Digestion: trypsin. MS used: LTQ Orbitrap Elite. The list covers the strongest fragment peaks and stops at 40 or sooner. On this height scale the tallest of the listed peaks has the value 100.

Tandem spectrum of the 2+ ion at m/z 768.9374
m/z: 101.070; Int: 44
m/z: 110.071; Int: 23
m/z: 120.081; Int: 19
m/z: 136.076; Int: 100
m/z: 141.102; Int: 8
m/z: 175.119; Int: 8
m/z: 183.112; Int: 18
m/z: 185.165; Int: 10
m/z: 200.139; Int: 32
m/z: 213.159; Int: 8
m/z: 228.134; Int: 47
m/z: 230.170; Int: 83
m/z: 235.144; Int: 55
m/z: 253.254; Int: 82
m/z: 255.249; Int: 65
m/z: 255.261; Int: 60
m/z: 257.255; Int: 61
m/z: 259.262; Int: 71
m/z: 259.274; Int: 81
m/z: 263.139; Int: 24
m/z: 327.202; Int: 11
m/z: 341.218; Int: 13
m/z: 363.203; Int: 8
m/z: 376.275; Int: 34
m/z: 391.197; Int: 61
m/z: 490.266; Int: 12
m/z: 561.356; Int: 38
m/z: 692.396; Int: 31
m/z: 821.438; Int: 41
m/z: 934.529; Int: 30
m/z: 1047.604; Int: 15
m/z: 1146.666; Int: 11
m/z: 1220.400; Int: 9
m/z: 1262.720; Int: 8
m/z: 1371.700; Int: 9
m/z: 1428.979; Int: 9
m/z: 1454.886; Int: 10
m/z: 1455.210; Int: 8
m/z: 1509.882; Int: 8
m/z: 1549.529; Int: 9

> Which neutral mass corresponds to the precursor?
By the relation M = (m/z − 1.00728) × 2, M is 1535.860 Da.

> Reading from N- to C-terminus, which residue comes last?
K, that is, lysine.

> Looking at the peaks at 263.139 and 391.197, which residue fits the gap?
The observed gap, 128.058, agrees with the residue mass of glutamine (Q), 128.059.

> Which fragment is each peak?
101.070 imm. Q | 136.076 imm. Y | 230.170 tag ion | 235.144 a2 | 263.139 b2 | 327.202 internal-VQV | 341.218 internal-QVL | 363.203 a3 | 376.275 y1 | 391.197 b3 | 490.266 b4 | 561.356 y3 | 692.396 y4 | 821.438 y5 | 934.529 y6 | 1047.604 y7 | 1146.666 y8

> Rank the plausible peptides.
  YVQVLIEMGQK(tmt) [0.99]

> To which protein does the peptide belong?
Uncharacterized protein (MGAL_10B051171, A0A8B6FB57), residues 133 to 143.

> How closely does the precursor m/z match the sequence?
Taking 768.9365 as the calculated m/z, the error equals +1.2 ppm.

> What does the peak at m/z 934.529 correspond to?
Identity of m/z 934.529: y6 - the last 6 residues (IEMGQK), charge 1+.